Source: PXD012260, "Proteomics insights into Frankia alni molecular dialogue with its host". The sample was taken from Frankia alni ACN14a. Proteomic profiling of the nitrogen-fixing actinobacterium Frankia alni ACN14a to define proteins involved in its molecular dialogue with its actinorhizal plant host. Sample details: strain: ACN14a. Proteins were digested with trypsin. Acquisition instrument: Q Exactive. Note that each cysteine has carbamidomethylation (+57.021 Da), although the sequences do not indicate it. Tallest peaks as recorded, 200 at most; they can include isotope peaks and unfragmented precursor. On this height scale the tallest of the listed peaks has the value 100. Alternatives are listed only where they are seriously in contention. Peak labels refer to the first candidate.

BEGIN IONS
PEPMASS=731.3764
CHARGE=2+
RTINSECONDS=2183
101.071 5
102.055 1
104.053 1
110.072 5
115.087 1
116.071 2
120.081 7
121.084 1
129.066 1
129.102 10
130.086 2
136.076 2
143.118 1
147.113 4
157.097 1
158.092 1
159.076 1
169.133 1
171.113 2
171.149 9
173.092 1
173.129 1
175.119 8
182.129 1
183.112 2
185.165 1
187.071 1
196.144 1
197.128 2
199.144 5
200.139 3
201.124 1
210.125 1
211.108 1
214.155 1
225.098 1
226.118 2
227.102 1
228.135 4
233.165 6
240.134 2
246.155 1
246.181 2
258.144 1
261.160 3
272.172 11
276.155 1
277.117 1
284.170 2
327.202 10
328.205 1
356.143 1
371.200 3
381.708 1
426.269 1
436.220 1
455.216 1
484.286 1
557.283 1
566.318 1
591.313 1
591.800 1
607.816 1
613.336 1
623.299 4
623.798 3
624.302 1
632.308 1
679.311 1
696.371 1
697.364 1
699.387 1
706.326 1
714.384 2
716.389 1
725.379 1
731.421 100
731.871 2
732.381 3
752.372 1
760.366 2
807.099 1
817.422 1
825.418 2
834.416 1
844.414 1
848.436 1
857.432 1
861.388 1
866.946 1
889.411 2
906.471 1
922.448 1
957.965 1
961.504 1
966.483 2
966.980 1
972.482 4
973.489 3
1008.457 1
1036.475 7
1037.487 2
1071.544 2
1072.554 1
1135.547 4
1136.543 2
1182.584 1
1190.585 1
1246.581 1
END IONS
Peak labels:
101.071	immonium Q
102.055	immonium E
104.053	immonium M
110.072	immonium H
120.081	immonium F
121.084	immonium F 13C
129.102	y1-H2O
130.086	y1-NH3
147.113	y1
171.149	a2
199.144	b2
284.170	y2
327.202	b3
328.205	b3 13C
371.200	y3
426.269	b4
484.286	y4
613.336	y5
623.299	y10-H2O^2+
623.798	y10-H2O^2+ 13C
624.302	y10-H2O^2+ 13C2
632.308	y10^2+
696.371	y6-CH4SO
760.366	y6
889.411	y7
972.482	y8-CH4SO
973.489	y8-CH4SO 13C
1036.475	y8
1037.487	y8 13C
1071.544	y9-CH4SO
1072.554	y9-CH4SO 13C
1135.547	y9
1136.543	y9 13C
1246.581	y10-NH3
Interpretation: VVQVFEM(+15.99)ELSHK
Est. probability: 0.99
PTMs: oxidation on M7
Precursor mass error: +3.3 ppm
Bond coverage: 10 of 11
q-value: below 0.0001
Protein: SnoaL-like polyketide cyclase (FRAAL4775, Q0RGH1)
Protein positions: 38-49
Taxon: Frankia alni
Order not fixed by the main ion series: none